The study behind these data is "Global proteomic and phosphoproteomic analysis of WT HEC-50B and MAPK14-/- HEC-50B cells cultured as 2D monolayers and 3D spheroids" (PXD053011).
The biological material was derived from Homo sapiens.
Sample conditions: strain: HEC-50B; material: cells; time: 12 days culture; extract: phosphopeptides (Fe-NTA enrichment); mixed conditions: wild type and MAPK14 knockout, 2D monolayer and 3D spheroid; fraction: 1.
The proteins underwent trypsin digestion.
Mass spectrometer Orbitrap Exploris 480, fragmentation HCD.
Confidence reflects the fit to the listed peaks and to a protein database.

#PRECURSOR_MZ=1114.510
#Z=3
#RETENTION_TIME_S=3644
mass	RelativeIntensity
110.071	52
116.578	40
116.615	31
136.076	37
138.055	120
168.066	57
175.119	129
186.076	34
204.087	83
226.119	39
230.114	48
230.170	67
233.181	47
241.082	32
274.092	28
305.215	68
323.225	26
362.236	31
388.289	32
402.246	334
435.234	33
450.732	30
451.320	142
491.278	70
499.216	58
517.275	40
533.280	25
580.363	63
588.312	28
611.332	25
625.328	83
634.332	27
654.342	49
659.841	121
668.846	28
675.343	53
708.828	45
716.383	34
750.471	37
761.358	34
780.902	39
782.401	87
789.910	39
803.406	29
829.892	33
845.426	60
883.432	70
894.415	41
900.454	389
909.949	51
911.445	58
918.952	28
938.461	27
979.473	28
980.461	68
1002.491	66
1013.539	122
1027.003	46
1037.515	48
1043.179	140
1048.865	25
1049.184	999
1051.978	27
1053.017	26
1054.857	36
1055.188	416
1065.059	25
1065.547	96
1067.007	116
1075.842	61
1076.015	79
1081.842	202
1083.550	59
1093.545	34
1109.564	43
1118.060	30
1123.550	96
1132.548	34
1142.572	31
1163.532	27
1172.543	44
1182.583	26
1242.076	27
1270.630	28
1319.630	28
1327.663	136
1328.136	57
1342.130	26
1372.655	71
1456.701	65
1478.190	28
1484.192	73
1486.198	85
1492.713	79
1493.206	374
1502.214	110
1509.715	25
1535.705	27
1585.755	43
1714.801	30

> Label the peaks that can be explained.
175.119 y1 +R | 402.246 y3 +VQ | 517.275 y4 +D | 588.312 y5 +A | 675.343 y6 +S | 803.406 y7 +Q | 900.454 y8 +P | 450.732 y8(2+) | 1013.539 y9 +L | 1142.572 y10 +E | 1270.630 y11 +Q | 1327.663 y12 +G | 1456.701 y13 +E | 1585.755 y14 +E | 1714.801 y15 +E | 362.236 b1 +[TMTpro]-G | 491.278 b2 +E | 654.342 b3 +Y | 782.401 b4 +Q | 911.445 b5 +E | 883.432 y8-NH3 | 1027.003 y18-H3PO4(2+) | 1083.550 y19-H3PO4(2+) | 894.415 b5-NH3 | 980.461 b6-H3PO4 | 1093.545 b7-H3PO4 | 625.328 b8-H3PO4(2+) | 708.828 b9-H3PO4(2+) | 829.892 b11-H3PO4(2+) | 1172.543 b17-H3PO4(2+) | 1081.842 p-H3PO4(3+) | 499.216 int PQSAD | 136.076 imm. Y | 305.215 cleaved tag

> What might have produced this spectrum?
[TMTpro]-GEYQES[Phospho]LRS[Phospho]LEEEGQELPQSADVQR - 0.90